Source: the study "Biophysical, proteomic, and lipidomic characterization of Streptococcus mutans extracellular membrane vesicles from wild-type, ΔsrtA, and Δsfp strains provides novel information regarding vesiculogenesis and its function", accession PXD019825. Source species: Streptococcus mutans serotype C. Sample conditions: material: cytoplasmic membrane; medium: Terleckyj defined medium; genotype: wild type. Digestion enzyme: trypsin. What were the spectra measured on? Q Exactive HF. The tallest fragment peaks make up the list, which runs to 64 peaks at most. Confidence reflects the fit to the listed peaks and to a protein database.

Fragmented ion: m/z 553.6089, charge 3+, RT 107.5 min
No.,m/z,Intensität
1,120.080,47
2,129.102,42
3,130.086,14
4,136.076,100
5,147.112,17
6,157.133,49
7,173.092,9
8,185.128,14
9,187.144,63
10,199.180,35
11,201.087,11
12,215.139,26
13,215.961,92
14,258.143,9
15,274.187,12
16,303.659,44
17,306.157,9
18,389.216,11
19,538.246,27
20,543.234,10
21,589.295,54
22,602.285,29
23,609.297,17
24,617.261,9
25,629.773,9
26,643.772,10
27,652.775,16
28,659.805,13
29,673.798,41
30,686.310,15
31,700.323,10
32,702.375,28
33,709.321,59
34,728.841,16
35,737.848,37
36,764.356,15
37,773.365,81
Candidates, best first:
1) TLAEFMTYLAENQK - 90%
Mods: none
Elemental formula: C74H115N17O24S
Monoisotopic mass: 1657.8022 Da
Precursor error: +1.6 ppm
Intensity explained: 37%
Cleavages seen: 5 of 13
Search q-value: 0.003
Ion assignments:
120.080 F immonium
129.102 y1-H2O
130.086 y1-NH3
136.076 Y immonium
147.112 y1
187.144 a2
215.139 b2
258.143 y2-NH3
389.216 y3
589.295 y5
702.375 y6